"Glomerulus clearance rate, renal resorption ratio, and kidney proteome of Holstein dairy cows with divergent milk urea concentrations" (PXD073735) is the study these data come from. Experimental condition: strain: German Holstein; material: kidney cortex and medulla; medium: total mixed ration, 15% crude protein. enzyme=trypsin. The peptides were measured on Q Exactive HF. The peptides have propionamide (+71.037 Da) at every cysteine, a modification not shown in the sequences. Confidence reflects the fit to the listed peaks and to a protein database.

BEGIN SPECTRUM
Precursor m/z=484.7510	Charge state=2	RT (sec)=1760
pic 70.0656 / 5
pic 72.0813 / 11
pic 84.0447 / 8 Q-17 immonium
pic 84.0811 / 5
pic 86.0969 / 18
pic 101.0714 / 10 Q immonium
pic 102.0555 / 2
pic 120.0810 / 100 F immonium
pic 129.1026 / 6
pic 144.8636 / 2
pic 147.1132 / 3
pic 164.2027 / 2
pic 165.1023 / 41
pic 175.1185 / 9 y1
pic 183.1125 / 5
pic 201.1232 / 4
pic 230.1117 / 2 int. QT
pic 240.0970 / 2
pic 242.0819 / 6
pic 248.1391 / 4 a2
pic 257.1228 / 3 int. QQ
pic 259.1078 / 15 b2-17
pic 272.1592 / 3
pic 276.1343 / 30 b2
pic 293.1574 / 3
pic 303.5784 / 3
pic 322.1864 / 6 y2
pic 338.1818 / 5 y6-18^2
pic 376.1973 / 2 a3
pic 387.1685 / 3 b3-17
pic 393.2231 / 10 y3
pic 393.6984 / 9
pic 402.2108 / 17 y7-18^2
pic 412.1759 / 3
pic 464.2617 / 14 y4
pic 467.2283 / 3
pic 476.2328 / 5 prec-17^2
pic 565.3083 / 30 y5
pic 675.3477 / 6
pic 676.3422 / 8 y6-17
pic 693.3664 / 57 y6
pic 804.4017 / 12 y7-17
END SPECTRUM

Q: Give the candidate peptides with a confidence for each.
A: {"FQQTAAFR": "99%"}

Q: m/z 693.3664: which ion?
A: The ion observed at m/z 693.3664 is y6. It represents the last 6 residues (QTAAFR), charge 1+.

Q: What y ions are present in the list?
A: y1, y2, y3, y4, y5 and y6.

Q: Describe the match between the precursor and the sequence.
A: With a calculated m/z of 484.7511, the error comes to -0.1 ppm.